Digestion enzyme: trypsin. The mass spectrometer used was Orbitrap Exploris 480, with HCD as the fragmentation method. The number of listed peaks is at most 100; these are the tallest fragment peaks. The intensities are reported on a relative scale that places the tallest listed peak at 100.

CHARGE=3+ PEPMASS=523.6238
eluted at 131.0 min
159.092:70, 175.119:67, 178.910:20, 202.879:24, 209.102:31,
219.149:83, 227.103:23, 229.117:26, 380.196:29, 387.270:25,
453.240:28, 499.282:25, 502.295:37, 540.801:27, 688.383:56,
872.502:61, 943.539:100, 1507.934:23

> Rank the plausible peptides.
  FVELHAAIWDVLR [99%]

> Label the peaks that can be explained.
159.09 [imm W], 175.12 [y1], 209.10 [internal HA], 219.15 [a2], 229.12 [internal VE], 380.20 [internal ELH], 387.27 [y3], 502.30 [y4], 540.80 [y9^2+], 688.38 [y5], 872.50 [y7], 943.54 [y8]

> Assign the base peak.
The signal at m/z 943.539 is annotated y8: the last 8 residues (AAIWDVLR), charge 1+.

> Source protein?
ABC-type transporter, ATPase component: NitT family (Rmet_2121, Q1LLH6), residues 244 to 256.